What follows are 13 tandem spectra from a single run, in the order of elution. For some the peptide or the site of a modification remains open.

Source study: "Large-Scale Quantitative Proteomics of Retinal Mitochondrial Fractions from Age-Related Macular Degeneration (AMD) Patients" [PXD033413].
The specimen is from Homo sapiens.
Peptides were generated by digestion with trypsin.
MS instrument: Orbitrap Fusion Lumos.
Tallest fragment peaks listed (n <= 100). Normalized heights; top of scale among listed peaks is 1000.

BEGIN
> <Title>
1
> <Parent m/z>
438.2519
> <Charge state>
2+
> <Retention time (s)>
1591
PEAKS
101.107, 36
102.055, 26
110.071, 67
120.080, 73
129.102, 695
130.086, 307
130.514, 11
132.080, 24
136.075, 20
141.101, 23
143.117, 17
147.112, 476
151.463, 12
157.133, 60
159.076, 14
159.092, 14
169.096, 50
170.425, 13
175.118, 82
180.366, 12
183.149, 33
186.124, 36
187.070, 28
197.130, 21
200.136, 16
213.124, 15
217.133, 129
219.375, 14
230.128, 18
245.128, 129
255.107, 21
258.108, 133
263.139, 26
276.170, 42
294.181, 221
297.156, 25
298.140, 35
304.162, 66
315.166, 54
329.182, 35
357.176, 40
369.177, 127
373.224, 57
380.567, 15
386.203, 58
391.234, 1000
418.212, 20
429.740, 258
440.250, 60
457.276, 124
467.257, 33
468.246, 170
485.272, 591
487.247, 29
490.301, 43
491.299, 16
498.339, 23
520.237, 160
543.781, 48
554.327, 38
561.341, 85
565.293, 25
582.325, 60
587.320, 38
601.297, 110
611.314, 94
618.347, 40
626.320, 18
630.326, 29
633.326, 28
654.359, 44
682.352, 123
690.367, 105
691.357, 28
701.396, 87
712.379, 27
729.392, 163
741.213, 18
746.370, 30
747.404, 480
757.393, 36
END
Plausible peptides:
- KGEAVPFK 0.99
Calculated mass: 874.4913 Da | Precursor error: -2.3 ppm | Bonds covered: 7 of 7
Fragment matches: 391.234 y3, 129.102 y1-H2O, 485.272 b5, 747.404 y7, 147.112 y1, 130.086 y1-NH3, 429.740 precursor-NH3^2, 294.181 y2, 468.246 b5-NH3, 729.392 b7, 258.108 internal GEA, 217.133 internal PF-CO, 245.128 internal PF, 369.177 b4-NH3, 457.276 a5, 701.396 a7, 561.341 y5, 120.080 imm(F), 582.325 b6, 386.203 b4, 373.224 y3-H2O, 315.166 b3, 169.096 b2-NH3, 490.301 y4, 276.170 y2-H2O, 357.176 internal GEAV, 554.327 a6, 101.107 a1, 186.124 b2, 298.140 b3-NH3, 467.257 b5-H2O, 187.070 internal GE, 102.055 imm(E), 297.156 b3-H2O, 565.293 b6-NH3, 197.130 internal VP, 159.076 internal GE-CO

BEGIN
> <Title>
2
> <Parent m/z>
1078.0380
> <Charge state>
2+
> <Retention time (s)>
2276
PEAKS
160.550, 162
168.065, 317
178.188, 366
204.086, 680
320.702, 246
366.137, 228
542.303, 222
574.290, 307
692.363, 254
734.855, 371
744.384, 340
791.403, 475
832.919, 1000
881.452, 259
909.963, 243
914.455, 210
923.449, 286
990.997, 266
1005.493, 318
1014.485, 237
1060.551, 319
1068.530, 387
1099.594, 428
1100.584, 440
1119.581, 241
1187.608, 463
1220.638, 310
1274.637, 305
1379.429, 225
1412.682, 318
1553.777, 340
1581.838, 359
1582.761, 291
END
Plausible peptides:
- NLASRPYTFHSHGITYYK 0.90
Calculated mass: 2154.0647 Da | Precursor error: -1.5 ppm | Bonds covered: 7 of 17
Fragment matches: 832.919 b15-H2O^2, 791.403 b14^2, 1187.608 b10, 734.855 b13^2, 744.384 y6, 574.290 y4, 1274.637 b11, 923.449 b16^2, 881.452 y7, 542.303 b5, 914.455 b16-H2O^2

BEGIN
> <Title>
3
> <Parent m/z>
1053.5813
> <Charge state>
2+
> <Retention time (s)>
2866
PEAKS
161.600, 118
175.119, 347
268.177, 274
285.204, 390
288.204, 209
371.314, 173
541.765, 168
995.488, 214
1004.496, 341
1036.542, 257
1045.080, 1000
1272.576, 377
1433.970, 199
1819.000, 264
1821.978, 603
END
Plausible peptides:
- KRPIILIGPQNC[+57.0215]GQNELR 0.60
Fragment matches: 1045.080 precursor-NH3^2, 1821.978 y16, 285.204 b2, 1272.576 y11, 175.119 y1, 268.177 b2-NH3, 1819.000 b16, 288.204 y2

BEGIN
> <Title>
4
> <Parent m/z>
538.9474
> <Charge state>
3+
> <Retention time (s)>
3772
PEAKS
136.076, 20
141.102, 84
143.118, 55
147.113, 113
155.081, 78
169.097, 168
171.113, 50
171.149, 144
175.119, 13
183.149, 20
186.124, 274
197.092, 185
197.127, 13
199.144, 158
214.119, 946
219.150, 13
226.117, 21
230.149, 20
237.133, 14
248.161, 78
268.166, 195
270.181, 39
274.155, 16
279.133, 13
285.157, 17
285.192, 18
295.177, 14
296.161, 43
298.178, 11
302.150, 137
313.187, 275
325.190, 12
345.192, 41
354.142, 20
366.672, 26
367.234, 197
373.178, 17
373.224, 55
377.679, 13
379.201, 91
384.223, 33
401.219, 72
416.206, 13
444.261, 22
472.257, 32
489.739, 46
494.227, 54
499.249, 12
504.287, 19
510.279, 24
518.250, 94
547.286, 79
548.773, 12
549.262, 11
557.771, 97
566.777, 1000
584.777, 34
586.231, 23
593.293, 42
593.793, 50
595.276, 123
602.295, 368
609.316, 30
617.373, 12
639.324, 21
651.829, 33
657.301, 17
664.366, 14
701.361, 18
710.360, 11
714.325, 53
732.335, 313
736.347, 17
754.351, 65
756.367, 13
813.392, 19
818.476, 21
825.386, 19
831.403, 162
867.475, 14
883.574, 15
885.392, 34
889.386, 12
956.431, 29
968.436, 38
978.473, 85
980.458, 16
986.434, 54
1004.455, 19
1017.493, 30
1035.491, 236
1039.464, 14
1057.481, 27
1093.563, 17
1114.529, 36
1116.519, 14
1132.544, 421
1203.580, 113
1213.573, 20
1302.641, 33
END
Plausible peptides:
- VNVVAPGFVHTDMTK 0.99
Calculated mass: 1613.8236 Da | Precursor error: -2.0 ppm | Bonds covered: 13 of 14
Fragment matches: 566.777 y10^2, 214.119 b2, 1132.544 y10, 602.295 y11^2, 732.335 y6, 313.187 b3, 186.124 a2, 1035.491 y9, 367.234 internal VVAP, 268.166 internal VAP, 197.092 b2-NH3, 169.097 internal AP, 831.403 y7, 199.144 internal VV, 171.149 internal VV-CO, 302.150 internal PGF, 595.276 y5, 1203.580 y11, 147.113 y1, 557.771 y10-H2O^2, 518.250 y9^2, 379.201 y3, 978.473 y8, 141.102 internal AP-CO, 248.161 y2, 155.081 internal PG, 401.219 internal PGFV, 143.118 internal VA-CO, 494.227 y4, 714.325 y6-H2O, 593.793 y11-H2O^2 13C, 171.113 internal VA, 489.739 y8^2, 296.161 b3-NH3, 593.293 y11-H2O^2, 270.181 internal VVA, 1114.529 y10-H2O, 384.223 internal NVVA, 1302.641 y12, 651.829 y12^2, 366.672 y6^2, 639.324 internal PGFVHT, 226.117 internal APG, 354.142 internal HTD, 230.149 y2-H2O, 813.392 y7-H2O, 701.361 y13^2, 285.192 a3, 295.177 b3-H2O, 237.133 internal VH, 416.206 y7^2, 325.190 internal VAPG

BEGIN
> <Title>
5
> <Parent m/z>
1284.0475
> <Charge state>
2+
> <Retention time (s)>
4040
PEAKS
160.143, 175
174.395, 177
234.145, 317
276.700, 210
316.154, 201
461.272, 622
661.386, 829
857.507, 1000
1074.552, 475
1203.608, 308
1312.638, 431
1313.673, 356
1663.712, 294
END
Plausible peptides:
- SDISDQEEDEESEGC[+57.0215]PVSINLSK 0.90
Calculated mass: 2566.0865 Da | Precursor error: -2.3 ppm | Bonds covered: 7 of 22
Fragment matches: 857.507 y8, 661.386 y6, 461.272 y4, 1074.552 y10, 234.145 y2, 1203.608 y11, 316.154 b3

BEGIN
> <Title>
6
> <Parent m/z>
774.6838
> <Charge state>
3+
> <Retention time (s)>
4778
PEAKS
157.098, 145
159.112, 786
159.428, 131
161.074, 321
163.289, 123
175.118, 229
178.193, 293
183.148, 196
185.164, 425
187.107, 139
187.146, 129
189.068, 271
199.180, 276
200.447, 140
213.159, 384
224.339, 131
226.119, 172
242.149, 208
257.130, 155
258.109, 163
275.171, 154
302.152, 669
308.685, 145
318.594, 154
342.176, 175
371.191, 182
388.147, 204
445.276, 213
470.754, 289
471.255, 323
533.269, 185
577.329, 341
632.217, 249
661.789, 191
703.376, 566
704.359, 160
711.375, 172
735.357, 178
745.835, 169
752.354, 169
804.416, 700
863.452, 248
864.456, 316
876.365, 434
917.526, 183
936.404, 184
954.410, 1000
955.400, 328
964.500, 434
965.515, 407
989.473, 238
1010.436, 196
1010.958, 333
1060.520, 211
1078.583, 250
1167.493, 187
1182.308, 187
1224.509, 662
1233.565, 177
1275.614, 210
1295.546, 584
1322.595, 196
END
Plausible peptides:
- GMLLGVFDGHAGC[+57.0215]AC[+57.0215]SQAVSER 0.90
Calculated mass: 2321.0351 Da | Precursor error: -2.4 ppm | Bonds covered: 9 of 21
Fragment matches: 954.410 y18^2, 302.152 b3, 1224.509 y11, 1295.546 y12, 876.365 y16^2, 1010.958 y19^2, 161.074 a2, 189.068 b2, 175.118 y1, 1167.493 y10, 936.404 y8

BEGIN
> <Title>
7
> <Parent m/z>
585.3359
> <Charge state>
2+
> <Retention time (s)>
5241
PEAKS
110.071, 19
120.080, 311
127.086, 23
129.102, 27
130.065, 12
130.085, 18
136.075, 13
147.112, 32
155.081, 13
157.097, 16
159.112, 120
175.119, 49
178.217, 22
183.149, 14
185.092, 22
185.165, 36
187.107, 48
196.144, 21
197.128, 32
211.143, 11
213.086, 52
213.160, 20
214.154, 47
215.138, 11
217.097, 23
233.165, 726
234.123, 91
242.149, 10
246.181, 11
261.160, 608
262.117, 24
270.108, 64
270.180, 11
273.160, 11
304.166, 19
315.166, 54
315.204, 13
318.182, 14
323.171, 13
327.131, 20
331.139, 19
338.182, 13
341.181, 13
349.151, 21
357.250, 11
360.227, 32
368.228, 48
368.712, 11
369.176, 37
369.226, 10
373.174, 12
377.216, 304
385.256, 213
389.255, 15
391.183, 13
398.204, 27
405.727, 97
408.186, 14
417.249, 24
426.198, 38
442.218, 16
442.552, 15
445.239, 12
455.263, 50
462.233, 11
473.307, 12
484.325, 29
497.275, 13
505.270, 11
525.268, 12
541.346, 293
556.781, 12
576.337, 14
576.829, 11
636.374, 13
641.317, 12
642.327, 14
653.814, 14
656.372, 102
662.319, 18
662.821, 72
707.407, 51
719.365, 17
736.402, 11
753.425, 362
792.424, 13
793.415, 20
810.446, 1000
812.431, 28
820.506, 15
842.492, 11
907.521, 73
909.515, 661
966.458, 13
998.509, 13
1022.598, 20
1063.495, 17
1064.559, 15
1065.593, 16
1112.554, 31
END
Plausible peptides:
- FLVGPDGVPLR 0.99
Calculated mass: 1168.6604 Da | Precursor error: -2.7 ppm | Bonds covered: 9 of 10
Fragment matches: 810.446 y8, 233.165 a2, 909.515 y9, 261.160 b2, 753.425 y7, 120.080 imm(F), 377.216 y7^2, 541.346 y5, 385.256 y3, 656.372 y6, 405.727 y8^2, 270.108 internal GPD, 213.086 internal PD, 455.263 y9^2, 175.119 y1, 368.228 y3-NH3, 369.176 internal VGPD, 185.165 internal LV-CO, 360.227 b3, 197.128 internal VP, 484.325 y4, 129.102 internal VG-CO, 417.249 b4, 127.086 internal GP-CO, 185.092 internal PD-CO, 1022.598 y10, 327.131 internal GPDG, 213.160 internal LV, 793.415 y8-NH3, 157.097 internal VG, 389.255 a4, 183.149 internal PL-CO, 576.337 precursor-H2O^2, 155.081 internal GP, 576.829 precursor-NH3^2, 211.143 internal PL, 270.180 internal LVG, 736.402 y7-NH3

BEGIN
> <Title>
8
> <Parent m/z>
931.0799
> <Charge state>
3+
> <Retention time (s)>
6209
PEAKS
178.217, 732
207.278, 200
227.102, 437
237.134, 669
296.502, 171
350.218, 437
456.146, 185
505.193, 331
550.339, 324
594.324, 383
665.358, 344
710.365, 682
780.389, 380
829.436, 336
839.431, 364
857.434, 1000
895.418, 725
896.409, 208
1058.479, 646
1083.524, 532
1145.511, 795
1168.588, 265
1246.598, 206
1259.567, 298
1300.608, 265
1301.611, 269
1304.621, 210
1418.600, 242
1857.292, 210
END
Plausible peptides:
- VHLSIC[+57.0215]FPEYDGNNSYDDAGNYIK 0.99
Calculated mass: 2790.2232 Da | Precursor error: -1.9 ppm | Bonds covered: 14 of 23
Fragment matches: 857.434 b7, 1145.511 y10, 895.418 y8, 710.365 b6, 237.134 b2, 1058.479 y9, 1083.524 b9, 227.102 internal PE, 350.218 b3, 594.324 y5, 780.389 y7, 839.431 b7-H2O, 665.358 y6, 829.436 a7, 505.193 internal PEYD, 550.339 b5, 1259.567 y11, 1246.598 b10

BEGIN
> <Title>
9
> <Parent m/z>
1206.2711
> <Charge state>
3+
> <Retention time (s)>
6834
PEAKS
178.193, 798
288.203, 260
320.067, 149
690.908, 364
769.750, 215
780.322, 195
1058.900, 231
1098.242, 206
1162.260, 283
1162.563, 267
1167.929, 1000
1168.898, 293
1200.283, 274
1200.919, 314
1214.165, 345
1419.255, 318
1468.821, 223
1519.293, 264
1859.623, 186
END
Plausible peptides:
- DPDDHTVC[+57.0215]HLLFANQTEKDILLRPELEELR 0.60
Fragment matches: 1167.929 y29^3, 690.908 y11^2, 1214.165 y20^2, 1419.255 y23^2, 1200.283 precursor-H2O^3, 1519.293 y25^2, 288.203 y2, 780.322 b7

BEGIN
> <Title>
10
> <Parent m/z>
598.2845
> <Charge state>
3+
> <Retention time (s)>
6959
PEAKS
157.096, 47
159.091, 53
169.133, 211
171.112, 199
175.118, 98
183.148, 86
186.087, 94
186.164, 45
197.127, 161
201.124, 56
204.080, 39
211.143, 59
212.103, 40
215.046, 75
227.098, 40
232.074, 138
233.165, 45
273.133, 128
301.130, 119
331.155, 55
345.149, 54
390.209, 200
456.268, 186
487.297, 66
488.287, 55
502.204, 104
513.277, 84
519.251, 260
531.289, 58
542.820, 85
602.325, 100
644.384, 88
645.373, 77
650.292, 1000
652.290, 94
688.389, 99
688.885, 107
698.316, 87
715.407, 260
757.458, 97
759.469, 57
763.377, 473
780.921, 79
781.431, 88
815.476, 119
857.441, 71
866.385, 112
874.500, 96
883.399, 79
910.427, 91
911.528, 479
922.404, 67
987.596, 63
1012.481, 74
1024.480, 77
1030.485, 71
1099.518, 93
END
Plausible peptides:
- NWNSPVANFIMESQR 0.99
Calculated mass: 1791.8363 Da | Precursor error: -2.6 ppm | Bonds covered: 10 of 14
Fragment matches: 650.292 y5, 763.377 y6, 519.251 y4, 169.133 internal PV-CO, 390.209 y3, 171.112 internal VA, 197.127 internal PV, 273.133 a2, 301.130 b2, 866.385 b8-NH3, 502.204 b4, 175.118 y1, 186.087 internal AN, 698.316 b6, 883.399 b8, 1024.480 y8, 1012.481 b9-H2O, 1030.485 b9, 159.091 imm(W)

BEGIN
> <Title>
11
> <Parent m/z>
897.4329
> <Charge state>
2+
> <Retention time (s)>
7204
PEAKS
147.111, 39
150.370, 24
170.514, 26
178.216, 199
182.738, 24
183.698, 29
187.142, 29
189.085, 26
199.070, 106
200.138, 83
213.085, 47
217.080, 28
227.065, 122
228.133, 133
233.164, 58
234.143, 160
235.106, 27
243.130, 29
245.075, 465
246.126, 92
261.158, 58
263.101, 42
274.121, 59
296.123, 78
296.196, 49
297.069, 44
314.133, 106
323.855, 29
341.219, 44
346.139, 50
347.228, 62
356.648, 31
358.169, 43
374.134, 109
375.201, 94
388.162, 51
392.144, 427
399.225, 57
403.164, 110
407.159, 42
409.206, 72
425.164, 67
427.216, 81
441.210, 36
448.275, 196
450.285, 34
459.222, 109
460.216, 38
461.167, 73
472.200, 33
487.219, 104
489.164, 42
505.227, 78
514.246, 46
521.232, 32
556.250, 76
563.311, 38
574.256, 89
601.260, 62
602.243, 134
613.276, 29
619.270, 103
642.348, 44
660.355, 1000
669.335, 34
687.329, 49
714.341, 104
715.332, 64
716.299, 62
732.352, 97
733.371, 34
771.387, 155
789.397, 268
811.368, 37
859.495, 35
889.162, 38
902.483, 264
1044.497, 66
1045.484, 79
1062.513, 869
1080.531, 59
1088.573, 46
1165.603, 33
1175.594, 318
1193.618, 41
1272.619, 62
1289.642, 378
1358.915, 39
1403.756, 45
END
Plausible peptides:
- EDFLNIC[+57.0215]IEPDTISK 0.99
Calculated mass: 1792.8553 Da | Precursor error: -2.3 ppm | Bonds covered: 12 of 14
Fragment matches: 660.355 y6, 1062.513 y9, 245.075 b2, 392.144 b3, 1289.642 y11, 1175.594 y10, 789.397 y7, 902.483 y8, 448.275 y4, 234.143 y2, 771.387 y7-H2O, 602.243 b5-NH3, 228.133 internal LN, 227.065 b2-H2O, 403.164 internal C[+57.0215]IE, 374.134 b3-H2O, 314.133 internal PDT, 487.219 b4-H2O, 714.341 b6-H2O, 619.270 b5, 732.352 b6, 375.201 internal FLN, 246.126 internal IC[+57.0215]-CO, 200.138 internal LN-CO, 427.216 internal PDTI, 1045.484 y9-NH3, 505.227 b4, 296.123 internal PDT-H2O, 1044.497 y9-H2O, 715.332 b6-NH3, 601.260 b5-H2O, 347.228 y3, 1272.619 y11-NH3, 274.121 internal IC[+57.0215], 261.158 internal FL, 233.164 internal FL-CO, 388.162 internal NIC[+57.0215], 213.085 internal PD, 514.246 internal PDTIS, 642.348 y6-H2O, 341.219 internal LNI, 263.101 internal DF, 147.111 y1, 217.080 a2, 235.106 internal DF-CO

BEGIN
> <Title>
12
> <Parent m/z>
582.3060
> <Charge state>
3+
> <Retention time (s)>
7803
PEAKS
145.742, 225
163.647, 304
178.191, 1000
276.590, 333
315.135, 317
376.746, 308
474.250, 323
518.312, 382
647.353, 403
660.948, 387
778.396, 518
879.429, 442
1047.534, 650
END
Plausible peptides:
- NALQAISPATMEVLMR 0.90
Calculated mass: 1743.9012 Da | Precursor error: -2.9 ppm | Bonds covered: 4 of 15
Fragment matches: 1047.534 y9, 778.396 y6, 647.353 y5, 518.312 y4

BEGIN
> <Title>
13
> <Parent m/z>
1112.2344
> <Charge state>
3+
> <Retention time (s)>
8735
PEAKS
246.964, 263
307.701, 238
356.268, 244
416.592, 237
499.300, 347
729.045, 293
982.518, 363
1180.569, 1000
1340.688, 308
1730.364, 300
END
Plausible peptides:
- NREDLIAGIDEFLDEVIVLPPGEWDPNIR 0.60
Fragment matches: 1180.569 y10, 982.518 b9, 499.300 y4